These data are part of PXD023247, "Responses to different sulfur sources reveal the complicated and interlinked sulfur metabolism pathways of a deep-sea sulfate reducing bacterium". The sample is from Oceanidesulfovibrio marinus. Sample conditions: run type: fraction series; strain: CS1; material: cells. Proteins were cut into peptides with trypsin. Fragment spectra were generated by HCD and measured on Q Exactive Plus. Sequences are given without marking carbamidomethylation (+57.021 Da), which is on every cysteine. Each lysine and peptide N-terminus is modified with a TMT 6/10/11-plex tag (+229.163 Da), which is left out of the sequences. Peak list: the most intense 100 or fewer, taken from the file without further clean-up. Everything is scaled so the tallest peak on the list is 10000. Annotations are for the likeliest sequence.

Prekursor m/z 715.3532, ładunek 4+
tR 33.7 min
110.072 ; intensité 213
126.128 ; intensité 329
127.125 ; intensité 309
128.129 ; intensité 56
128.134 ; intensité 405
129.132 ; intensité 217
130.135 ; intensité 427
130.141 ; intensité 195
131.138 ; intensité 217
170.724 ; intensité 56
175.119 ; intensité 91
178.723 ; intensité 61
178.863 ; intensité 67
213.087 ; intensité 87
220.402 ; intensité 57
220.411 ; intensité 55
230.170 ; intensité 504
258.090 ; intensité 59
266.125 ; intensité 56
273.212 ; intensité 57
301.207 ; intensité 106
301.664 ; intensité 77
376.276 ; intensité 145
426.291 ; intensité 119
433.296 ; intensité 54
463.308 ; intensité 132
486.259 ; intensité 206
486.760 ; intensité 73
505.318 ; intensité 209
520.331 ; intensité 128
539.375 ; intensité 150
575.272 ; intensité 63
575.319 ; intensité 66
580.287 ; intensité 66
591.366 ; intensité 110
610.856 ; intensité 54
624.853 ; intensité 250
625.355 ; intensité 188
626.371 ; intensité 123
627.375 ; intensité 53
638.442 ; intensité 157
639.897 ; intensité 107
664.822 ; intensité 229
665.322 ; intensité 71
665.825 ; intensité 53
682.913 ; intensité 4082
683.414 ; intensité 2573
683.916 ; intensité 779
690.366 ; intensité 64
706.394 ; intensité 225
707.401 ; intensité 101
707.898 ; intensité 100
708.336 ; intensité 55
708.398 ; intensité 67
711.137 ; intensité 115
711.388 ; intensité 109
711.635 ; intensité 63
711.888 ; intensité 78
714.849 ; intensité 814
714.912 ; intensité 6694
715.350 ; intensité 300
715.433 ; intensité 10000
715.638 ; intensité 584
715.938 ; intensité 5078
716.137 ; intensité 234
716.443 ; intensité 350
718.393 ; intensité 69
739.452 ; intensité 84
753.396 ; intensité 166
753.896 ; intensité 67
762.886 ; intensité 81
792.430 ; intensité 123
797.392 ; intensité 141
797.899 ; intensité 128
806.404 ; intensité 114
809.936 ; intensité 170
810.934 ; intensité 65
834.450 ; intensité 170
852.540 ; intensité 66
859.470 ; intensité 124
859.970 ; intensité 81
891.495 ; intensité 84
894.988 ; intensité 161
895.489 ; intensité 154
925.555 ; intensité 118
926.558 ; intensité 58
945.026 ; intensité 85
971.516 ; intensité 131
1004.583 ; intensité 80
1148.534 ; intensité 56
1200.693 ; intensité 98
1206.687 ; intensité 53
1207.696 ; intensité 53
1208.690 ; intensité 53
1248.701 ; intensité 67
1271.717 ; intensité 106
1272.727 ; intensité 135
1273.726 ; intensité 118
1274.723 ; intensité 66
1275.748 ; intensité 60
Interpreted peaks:
tag reporter	126.128
tag reporter	127.125
tag reporter	128.129
tag reporter	128.134
tag reporter	129.132
tag reporter	130.135
tag reporter	130.141
tag reporter	131.138
y1+	175.119
whole tag	230.170
y6+	580.287
b6++	664.822
b6++ isotope	665.322
b6++ 2nd isotope	665.825
y7+	708.336
p++++	715.350
b8++	762.886
b9-H2O++	797.392
b9-H2O++ isotope	797.899
b9++	806.404
b3-NH3+	859.470
y11+	1148.534
ID: KCEYECPVSVPDVEQGGFSGR, 90%
Modified residues: only the fixed ones
Chemical formula: C117[13C]8H194N30[15N]2O40S2
Error: +2.0 ppm
Bonds covered: 7 of 20
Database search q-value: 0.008
From protein: CoB--CoM heterodisulfide reductase iron-sulfur subunit A family protein (DQK91_16370, A0A6P1ZHA7)
Location: 116-136
Residues whose order the peaks leave open: K1-C6, P7-V8, P11-E14, G16-G20
Probably co-isolated: AM[Oxidation]ELLYSK (2+), giving y1+ 376.276, y2+ 463.308, y3+ 626.371, b4+ 690.366, y4+ 739.452, y5+ 852.540